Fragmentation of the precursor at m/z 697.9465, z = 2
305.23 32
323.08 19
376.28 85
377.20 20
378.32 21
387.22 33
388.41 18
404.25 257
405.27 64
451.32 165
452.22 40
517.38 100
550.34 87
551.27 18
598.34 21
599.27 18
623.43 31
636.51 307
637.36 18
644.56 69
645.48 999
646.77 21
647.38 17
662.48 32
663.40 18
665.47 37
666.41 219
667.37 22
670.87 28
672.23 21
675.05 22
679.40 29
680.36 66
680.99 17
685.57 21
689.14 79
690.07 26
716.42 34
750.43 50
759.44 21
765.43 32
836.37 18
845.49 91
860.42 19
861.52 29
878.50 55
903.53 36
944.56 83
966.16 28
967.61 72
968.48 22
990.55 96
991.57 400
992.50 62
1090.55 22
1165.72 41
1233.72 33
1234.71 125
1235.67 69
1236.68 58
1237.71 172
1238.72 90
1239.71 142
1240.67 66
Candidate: (tmtpro)-VLQAEVK(tmtpro), probability 0.99
Modifications: a TMTpro tag on the N-terminus and a TMTpro tag on K7
Monoisotopic mass: 1393.8790 Da
Precursor error: -0.4 ppm
Explained intensity: 53%
Measured neutral mass: 1393.878 Da
Order taken from the database: none
Annotation:
305.23 32 unassigned
323.08 19 unassigned
376.28 85 a1
377.20 20 unassigned
378.32 21 unassigned
387.22 33 unassigned
388.41 18 unassigned
404.25 257 b1
405.27 64 b1 iso1
451.32 165 y1
452.22 40 y1 iso1
517.38 100 b2
550.34 87 y2
551.27 18 y2 iso1
598.34 21 unassigned
599.27 18 unassigned
623.43 31 unassigned
636.51 307 unassigned
637.36 18 unassigned
644.56 69 unassigned
645.48 999 b3
646.77 21 unassigned
647.38 17 unassigned
662.48 32 y3-NH3
663.40 18 y3-NH3 iso1
665.47 37 unassigned
666.41 219 unassigned
667.37 22 unassigned
670.87 28 unassigned
672.23 21 unassigned
675.05 22 unassigned
679.40 29 y3
680.36 66 unassigned
680.99 17 unassigned
685.57 21 unassigned
689.14 79 unassigned
690.07 26 unassigned
716.42 34 b4
750.43 50 y4
759.44 21 unassigned
765.43 32 unassigned
836.37 18 unassigned
845.49 91 b5
860.42 19 unassigned
861.52 29 y5-NH3
878.50 55 y5
903.53 36 unassigned
944.56 83 b6
966.16 28 unassigned
967.61 72 unassigned
968.48 22 unassigned
990.55 96 unassigned
991.57 400 y6
992.50 62 y6 iso1
1090.55 22 unassigned
1165.72 41 unassigned
1233.72 33 unassigned
1234.71 125 unassigned
1235.67 69 unassigned
1236.68 58 unassigned
1237.71 172 unassigned
1238.72 90 unassigned
1239.71 142 unassigned
1240.67 66 unassigned

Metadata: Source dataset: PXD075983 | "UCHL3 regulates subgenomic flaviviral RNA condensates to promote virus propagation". Sample species: Homo sapiens. The study asks which host proteins associate with Zika virus subgenomic flaviviral RNA (sfRNA) during infection. HEK293 cells expressing a BoxB-tagged sfRNA or a control RNA motif together with the BASU biotin ligase were infected with Zika virus or mock-infected, and biotinylated proteins were captured on streptavidin and quantified by isobaric-labelled LC-MS/MS. Experimental condition: strain: HEK293; material: streptavidin pulldown of cell lysate; extract: biotinylated proteins (BASU proximity labelling, streptavidin enrichment); mixed conditions: ZIKV sfRNA-BoxB or control RNA motif, Zika virus or mock infection. Enzyme: trypsin. Recorded with CID fragmentation (instrument: Q Exactive HF). Fragment tolerance: 0.5 m/z.